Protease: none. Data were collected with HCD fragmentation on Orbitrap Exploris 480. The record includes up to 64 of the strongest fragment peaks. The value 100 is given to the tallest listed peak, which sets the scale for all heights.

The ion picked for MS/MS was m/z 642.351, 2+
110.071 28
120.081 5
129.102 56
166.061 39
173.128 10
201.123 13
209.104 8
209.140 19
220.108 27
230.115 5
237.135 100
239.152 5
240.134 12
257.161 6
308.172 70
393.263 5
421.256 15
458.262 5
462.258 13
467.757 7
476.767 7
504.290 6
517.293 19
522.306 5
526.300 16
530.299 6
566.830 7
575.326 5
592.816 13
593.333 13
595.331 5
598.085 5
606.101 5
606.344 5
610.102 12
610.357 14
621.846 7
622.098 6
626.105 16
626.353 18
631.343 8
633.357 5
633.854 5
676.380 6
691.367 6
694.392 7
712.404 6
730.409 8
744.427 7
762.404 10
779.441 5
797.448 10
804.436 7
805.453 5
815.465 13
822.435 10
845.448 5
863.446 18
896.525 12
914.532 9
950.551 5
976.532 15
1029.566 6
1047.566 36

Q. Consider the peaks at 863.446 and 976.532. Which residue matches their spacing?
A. The gap comes to 113.086. The residue that fits is leucine or isoleucine (L/I), residue mass 113.084.

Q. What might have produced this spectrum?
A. VHAITATQKTVD [0.99]

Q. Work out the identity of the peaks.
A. 110.071 imm H, 173.128 internal TV-CO, 201.123 internal TV, 209.104 internal HA, 209.140 a2, 230.115 internal TQ, 237.135 b2, 257.161 internal QK, 308.172 b3, 393.263 a4, 421.256 b4, 462.258 y4, 504.290 b5-H2O, 517.293 b10-H2O(2+), 522.306 b5, 526.300 b10(2+), 566.830 b11-H2O(2+), 575.326 b6-H2O, 592.816 y11(2+), 593.333 b6, 633.357 precursor-H2O(2+), 633.854 precursor-H2O(2+) isotope, 676.380 b7-H2O, 691.367 y6, 694.392 b7, 762.404 y7, 804.436 b8-H2O, 822.435 b8, 845.448 y8-H2O, 863.446 y8, 950.551 b9, 976.532 y9, 1029.566 y10-H2O, 1047.566 y10

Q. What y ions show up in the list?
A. y4, y6, y7, y8, y9, y10 and y11.